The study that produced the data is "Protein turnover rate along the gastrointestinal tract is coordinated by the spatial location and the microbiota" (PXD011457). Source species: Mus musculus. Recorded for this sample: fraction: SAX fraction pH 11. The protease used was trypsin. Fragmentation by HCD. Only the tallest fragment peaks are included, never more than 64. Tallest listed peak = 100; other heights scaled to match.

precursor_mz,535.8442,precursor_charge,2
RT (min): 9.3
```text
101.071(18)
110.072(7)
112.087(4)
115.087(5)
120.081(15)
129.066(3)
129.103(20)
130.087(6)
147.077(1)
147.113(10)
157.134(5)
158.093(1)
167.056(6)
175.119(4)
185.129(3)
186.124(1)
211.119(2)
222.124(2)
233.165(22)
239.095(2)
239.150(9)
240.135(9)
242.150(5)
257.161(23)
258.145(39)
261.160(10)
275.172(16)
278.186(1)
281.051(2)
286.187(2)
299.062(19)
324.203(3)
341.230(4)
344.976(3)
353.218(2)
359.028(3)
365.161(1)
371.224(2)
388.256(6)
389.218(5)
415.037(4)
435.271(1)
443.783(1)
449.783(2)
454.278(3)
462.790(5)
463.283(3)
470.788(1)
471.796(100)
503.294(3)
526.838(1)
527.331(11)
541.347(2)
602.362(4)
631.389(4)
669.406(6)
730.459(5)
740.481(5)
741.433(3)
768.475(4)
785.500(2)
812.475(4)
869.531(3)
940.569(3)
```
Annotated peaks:
- 101.071: imm. Q
- 112.087: imm. R-NH3
- 129.103: y1-H2O
- 130.087: y1-NH3
- 147.113: y1
- 157.134: a2
- 185.129: b2
- 257.161: y4-NH3++
- 286.187: y2-NH3
- 324.203: b3-NH3
- 341.230: b3
- 435.271: y7-NH3++
- 443.783: y7++
- 454.278: b8-NH3++
- 462.790: b8++
- 470.788: y8-NH3++
- 526.838: prec-H2O++
- 527.331: prec-NH3++
- 541.347: b5
- 631.389: y5
- 669.406: b6
- 730.459: y6
- 740.481: a7
- 768.475: b7
- 869.531: y7-NH3
- 940.569: y8-NH3
Ranked matches:
  LARVTQVRK | 0.99
Monoisotopic mass: 1069.6720 Da; Matched intensity: 32%; Bonds covered: 7 of 8; Species: Mus musculus; Observed mass: 1069.674 Da